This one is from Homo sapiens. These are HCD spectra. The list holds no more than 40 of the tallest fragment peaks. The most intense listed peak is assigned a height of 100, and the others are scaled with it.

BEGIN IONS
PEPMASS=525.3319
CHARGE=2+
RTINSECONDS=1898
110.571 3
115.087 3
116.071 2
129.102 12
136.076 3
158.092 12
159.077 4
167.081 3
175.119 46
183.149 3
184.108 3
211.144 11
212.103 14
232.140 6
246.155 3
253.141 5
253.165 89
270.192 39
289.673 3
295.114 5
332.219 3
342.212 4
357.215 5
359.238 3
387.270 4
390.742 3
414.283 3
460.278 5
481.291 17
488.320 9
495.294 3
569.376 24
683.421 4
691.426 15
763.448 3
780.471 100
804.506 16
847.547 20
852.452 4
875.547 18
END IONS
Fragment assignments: {"175.119": "y1", "246.155": "y2", "359.238": "y3", "569.376": "y5", "683.421": "y6", "342.212": "y6++", "780.471": "y7", "390.742": "y7++", "270.192": "b2", "481.291": "b4", "289.673": "b5++", "691.426": "b6", "804.506": "b7", "875.547": "b8", "158.092": "y1-NH3", "763.448": "y7-NH3", "460.278": "y8-NH3++", "253.165": "b2-NH3", "232.140": "b4-H2O++", "847.547": "a8", "183.149": "PI-CO internal", "184.108": "PN-CO internal", "211.144": "PI internal", "212.103": "PN internal"}
Rank 1: LRPNPILAR
Confidence: 0.99
Other possibilities: -
Molecular formula: C47H84N16O11 | Theoretical neutral mass: 1048.6505 Da | Matched intensity: 87% | Bond coverage: 7 of 8 | Protein's organism: Homo sapiens